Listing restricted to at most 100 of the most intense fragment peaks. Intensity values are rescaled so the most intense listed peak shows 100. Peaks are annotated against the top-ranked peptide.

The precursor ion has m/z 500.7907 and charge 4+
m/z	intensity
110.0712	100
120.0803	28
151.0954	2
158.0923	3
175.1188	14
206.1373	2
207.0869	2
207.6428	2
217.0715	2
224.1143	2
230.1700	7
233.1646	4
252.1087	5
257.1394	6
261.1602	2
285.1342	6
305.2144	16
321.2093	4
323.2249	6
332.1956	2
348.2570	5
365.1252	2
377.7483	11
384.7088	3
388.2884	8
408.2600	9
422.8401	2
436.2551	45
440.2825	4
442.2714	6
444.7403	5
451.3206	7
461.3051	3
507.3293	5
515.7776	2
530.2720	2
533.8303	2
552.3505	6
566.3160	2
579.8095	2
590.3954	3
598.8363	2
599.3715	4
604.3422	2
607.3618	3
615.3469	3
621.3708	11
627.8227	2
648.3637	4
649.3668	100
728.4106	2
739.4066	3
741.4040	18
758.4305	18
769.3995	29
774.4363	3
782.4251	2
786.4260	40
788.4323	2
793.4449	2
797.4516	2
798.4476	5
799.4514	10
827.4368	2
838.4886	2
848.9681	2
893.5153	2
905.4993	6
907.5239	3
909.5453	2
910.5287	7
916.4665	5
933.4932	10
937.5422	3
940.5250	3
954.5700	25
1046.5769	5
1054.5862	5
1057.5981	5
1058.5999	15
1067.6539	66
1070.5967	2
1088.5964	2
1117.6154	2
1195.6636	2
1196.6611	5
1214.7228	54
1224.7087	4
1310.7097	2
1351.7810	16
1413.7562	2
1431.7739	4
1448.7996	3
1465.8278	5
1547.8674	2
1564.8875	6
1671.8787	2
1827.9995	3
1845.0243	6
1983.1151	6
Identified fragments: 175.1188: y1 +R, 377.7483: y3++ +FK(+304.21), 442.2714: y4++ +E, 954.5700: y5 +A, 1067.6539: y6 +I, 1214.7228: y7 +F, 1351.7810: y8 +H, 1465.8278: y9 +N, 1564.8875: y10 +V, 436.2551: b1 +(+304.21)-M, 649.3668: b3 +VN, 786.4260: b4 +H, 933.4932: b5 +F, 1046.5769: b6 +I, 1117.6154: b7 +A, 158.0923: y1-NH3, 590.3954: y2-NH3, 937.5422: y5-NH3, 1448.7996: y9-NH3, 1547.8674: y10-NH3, 774.4363: y10-NH3++, 769.3995: b4-NH3, 384.7088: b4-H2O++, 916.4665: b5-NH3, 408.2600: a1, 507.3293: a2, 621.3708: a3, 758.4305: a4, 905.4993: a5, 224.1143: internal NH-CO, 233.1646: internal FI-CO, 252.1087: internal NH, 257.1394: internal HF-CO, 261.1602: internal FI, 285.1342: internal HF, 332.1956: internal FIA, 110.0712: imm H, 120.0803: imm F, 305.2144: tag ion
Candidate peptides:
  (+304.21)-MVNHFIAEFK(+304.21)R (almost certain)
Modified residues: a TMTpro tag on the N-terminus and a TMTpro tag on K10; Calculated mass: 1999.1323 Da; Explained intensity: 74%; Bonds covered: 9 of 10; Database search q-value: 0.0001; Taxon: Mus musculus

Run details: Sample: Mus musculus. Experimental condition: strain: C57BL/6J; genotype: wild type; mixed in run: ages 6, 15, 24 and 30 months. Protease used: trypsin. What were the spectra measured on? Orbitrap Fusion Lumos.